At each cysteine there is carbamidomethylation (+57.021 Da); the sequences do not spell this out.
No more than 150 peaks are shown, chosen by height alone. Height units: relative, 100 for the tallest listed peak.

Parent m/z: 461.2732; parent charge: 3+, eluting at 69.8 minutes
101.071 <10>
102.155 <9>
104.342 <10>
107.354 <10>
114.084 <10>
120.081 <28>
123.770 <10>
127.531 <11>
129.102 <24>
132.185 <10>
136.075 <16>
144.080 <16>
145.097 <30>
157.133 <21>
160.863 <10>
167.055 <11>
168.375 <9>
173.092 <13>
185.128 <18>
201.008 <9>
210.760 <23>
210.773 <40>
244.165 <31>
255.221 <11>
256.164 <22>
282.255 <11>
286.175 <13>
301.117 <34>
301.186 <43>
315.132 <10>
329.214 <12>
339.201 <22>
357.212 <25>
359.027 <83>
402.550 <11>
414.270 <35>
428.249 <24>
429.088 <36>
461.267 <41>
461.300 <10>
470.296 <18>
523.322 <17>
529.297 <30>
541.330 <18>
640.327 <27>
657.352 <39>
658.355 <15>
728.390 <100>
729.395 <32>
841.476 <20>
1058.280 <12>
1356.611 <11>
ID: TALALAIAQDLGPK - 99%
Modifications: none
Chemical formula: C62H108N16O19
Precursor mass error: +0.1 ppm
Bond coverage: 11 of 13
Observed mass: 1380.798 Da
Peak assignments: 244.165 = y2; 301.186 = y3; 414.270 = y4; 529.297 = y5; 657.352 = y6; 728.390 = y7; 841.476 = y8; 173.092 = b2; 286.175 = b3; 357.212 = b4; 470.296 = b5; 541.330 = b6; 129.102 = y1-H2O; 640.327 = y6-NH3; 339.201 = b4-H2O; 523.322 = b6-H2O; 145.097 = a2; 157.133 = int. AL-CO; 185.128 = int. AL; 256.164 = int. ALA; 315.132 = int. AQD; 101.071 = imm. Q; 658.355 = y6 M+1; 729.395 = y7 M+1

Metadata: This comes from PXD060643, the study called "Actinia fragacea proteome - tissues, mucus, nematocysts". The sample is from Actinia fragacea. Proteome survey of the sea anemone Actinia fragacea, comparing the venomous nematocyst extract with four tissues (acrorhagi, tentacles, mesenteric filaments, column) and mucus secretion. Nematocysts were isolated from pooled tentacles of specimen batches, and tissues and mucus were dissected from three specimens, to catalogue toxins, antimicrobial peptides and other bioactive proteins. Sample details: material: nematocysts; extract: SDT buffer protein extract, trypsin digest. Proteins were cut into peptides with trypsin. The mass spectrometer used for acquisition was Q Exactive HF.